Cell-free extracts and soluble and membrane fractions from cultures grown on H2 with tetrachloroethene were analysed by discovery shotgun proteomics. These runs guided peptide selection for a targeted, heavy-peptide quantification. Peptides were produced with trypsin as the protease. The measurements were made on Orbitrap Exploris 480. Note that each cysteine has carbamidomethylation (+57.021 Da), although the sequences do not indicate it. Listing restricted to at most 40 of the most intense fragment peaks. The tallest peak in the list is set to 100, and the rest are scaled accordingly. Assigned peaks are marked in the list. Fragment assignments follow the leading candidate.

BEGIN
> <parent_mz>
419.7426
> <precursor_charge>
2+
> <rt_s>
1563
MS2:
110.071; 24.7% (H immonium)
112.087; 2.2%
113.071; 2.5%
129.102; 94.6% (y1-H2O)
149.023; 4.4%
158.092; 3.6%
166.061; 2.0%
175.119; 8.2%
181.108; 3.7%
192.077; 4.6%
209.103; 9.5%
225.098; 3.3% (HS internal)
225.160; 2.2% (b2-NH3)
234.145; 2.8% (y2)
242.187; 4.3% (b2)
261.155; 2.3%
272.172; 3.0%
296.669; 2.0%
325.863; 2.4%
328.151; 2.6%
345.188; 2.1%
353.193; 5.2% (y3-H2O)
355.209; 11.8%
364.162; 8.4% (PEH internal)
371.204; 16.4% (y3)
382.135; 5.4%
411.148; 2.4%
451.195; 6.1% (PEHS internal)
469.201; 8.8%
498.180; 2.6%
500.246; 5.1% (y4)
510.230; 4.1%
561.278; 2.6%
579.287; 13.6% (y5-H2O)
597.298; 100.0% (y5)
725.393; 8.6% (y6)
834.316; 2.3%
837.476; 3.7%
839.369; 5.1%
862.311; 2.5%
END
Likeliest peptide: LKPEHSK - 99%
PTMs: none | Chemical formula: C37H63N11O11 | Precursor error: -0.2 ppm | Cleavages seen: 5 of 6 | Observed mass: 837.471 Da | Specificity: one end was not made by the enzyme